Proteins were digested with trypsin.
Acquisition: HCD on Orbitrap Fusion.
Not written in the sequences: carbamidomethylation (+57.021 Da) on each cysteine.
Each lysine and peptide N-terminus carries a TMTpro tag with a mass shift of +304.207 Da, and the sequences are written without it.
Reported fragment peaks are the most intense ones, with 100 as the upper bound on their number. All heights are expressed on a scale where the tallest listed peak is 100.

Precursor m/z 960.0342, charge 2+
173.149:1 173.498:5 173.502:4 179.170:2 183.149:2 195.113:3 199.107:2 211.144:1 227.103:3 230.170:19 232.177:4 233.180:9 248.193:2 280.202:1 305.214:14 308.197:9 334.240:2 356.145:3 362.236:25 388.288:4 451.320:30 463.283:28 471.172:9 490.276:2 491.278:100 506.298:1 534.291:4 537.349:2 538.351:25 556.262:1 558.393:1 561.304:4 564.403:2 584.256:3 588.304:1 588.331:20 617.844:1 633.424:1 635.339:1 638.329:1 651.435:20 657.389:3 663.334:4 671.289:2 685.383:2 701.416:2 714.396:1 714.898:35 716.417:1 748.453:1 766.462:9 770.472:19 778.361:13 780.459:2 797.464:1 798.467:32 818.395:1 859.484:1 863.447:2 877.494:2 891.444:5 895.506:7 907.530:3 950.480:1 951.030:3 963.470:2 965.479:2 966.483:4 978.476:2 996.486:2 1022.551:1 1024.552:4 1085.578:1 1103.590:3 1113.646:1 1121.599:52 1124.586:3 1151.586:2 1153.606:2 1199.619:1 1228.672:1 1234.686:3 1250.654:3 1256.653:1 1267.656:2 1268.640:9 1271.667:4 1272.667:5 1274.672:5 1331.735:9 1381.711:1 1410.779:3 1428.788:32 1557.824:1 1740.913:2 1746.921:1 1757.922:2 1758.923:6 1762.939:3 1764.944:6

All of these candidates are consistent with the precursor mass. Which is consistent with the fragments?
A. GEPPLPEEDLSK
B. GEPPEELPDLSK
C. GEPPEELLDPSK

Option A, GEPPLPEEDLSK. Ion types: b and y; matched: 20 for A, 17 for B and 13 for C.

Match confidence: near certain, 99%
Fragment annotation: 183.149 = int(PL-CO); 195.113 = int(PP); 199.107 = int(EP-CO); 211.144 = int(PL); 227.103 = int(EP); 305.214 = tag ion; 308.197 = int(PPL); 334.240 = a1; 356.145 = int(PEE); 362.236 = b1; 451.320 = y1; 463.283 = a2; 471.172 = int(PEED); 491.278 = b2; 534.291 = int(PPLPE); 538.351 = y2; 561.304 = y7^2+; 584.256 = int(PEEDL); 588.331 = b3; 617.844 = y8^2+; 633.424 = y3-H2O; 651.435 = y3; 657.389 = a4; 663.334 = int(PPLPEE); 671.289 = int(PEEDLS); 685.383 = b4; 714.898 = y10^2+; 748.453 = y4-H2O; 766.462 = y4; 770.472 = a5; 780.459 = b5-H2O; 798.467 = b5; 951.030 = prec-H2O^2+; 1103.590 = y7-H2O; 1121.599 = y7; 1153.606 = b8; 1234.686 = y8; 1268.640 = b9; 1331.735 = y9; 1381.711 = b10; 1410.779 = y10-H2O; 1428.788 = y10; 1557.824 = y11